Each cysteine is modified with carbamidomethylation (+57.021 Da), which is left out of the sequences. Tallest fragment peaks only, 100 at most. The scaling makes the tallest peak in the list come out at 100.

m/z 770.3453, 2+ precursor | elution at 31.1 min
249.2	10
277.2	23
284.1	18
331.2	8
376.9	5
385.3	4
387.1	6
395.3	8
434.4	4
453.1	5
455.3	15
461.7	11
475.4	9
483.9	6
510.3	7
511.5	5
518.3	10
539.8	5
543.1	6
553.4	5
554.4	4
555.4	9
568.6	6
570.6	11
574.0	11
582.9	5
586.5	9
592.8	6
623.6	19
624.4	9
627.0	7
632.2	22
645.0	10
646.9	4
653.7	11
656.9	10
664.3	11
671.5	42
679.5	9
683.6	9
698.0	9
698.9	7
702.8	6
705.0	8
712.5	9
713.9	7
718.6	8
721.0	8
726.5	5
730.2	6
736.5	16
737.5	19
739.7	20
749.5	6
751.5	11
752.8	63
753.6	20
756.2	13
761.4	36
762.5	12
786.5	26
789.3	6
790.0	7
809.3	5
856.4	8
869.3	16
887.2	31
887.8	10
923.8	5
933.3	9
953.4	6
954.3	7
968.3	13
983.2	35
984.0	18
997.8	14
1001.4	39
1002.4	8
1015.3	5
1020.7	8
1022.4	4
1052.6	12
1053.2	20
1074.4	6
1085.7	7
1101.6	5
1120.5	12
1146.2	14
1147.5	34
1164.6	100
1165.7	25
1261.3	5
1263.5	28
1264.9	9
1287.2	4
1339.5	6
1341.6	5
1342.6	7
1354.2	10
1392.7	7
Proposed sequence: LYVYNTDTDNCR(+6), 0.99
Modifications: a heavy SILAC label on R12
Theoretical neutral mass: 1538.6767 Da
Precursor mass error: -0.4 ppm
Matched intensity: 40%
Taxon: Mus musculus
Observed mass: 1538.676 Da
Order not fixed by the main ion series: T8-D9, N10-R12
Assignments: 249.2 is a2, 277.2 is b2, 455.3 is y3, 553.4 is y4-NH3, 582.9 is y9^2+, 671.5 is y5, 713.9 is y11^2+, 726.5 is a6, 736.5 is b6-H2O, 737.5 is b6-NH3, 761.4 is p-H2O^2+, 786.5 is y6, 869.3 is b7 or y7-H2O, 887.2 is y7, 953.4 is b8-NH3, 1001.4 is y8, 1002.4 is y8 13C, 1085.7 is b9, 1147.5 is y9-NH3, 1164.6 is y9, 1165.7 is y9 13C, 1263.5 is y10, 1341.6 is b11-H2O, 1342.6 is b11-NH3

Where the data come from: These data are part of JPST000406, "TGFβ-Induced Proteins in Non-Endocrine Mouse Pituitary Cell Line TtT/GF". This sample is of Mus musculus origin. The sample: strain: TtT/GF; material: cultured cells; silac mix: vehicle (light) and SB431542 TGFβ receptor I inhibitor (heavy); fraction: fraction 4. The peptides come from proteins digested with trypsin. Tandem mass spectra were obtained on LTQ Orbitrap. Fragment masses are of low resolution, good to about 0.5 m/z.